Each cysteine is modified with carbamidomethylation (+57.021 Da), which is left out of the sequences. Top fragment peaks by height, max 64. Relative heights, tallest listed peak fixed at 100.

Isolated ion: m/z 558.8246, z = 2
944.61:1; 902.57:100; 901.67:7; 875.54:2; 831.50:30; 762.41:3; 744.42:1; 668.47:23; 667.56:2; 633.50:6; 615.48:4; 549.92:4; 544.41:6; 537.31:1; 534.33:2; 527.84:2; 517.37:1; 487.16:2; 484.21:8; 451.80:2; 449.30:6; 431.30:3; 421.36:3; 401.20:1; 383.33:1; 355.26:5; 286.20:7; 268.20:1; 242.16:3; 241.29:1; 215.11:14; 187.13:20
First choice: TLAYLAELSK(+8.01)
Reliability: high, 99%
Not ruled out: none found
Modified residues: a heavy SILAC label on K10
Formula: C45[13C]6H85N9[15N]2O16
Monoisotopic mass: 1115.6318 Da
Intensity explained: 93%
Bond coverage: 6 of 9
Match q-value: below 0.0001
Order not fixed by the main ion series: T1-L2, L5-A6, S9-K10
Interpreted peaks: {"242.16": "y2", "355.26": "y3", "484.21": "y4", "668.47": "y6", "831.50": "y7", "902.57": "y8", "451.80": "y8^2+", "215.11": "b2", "286.20": "b3", "449.30": "b4", "633.50": "b6", "762.41": "b7", "875.54": "b8", "537.31": "y5-H2O", "268.20": "b3-H2O", "431.30": "b4-H2O", "544.41": "b5-H2O", "615.48": "b6-H2O", "744.42": "b7-H2O", "187.13": "a2", "421.36": "a4", "549.92": "prec-H2O^2+"}

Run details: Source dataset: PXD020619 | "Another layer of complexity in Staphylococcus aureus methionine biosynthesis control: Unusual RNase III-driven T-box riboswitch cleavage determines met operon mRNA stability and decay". The sample material stems from Staphylococcus aureus subsp. aureus str. Newman. For digestion, trypsin was used. Dissociation method: CID. Fragment masses are of low resolution, good to about 0.5 m/z.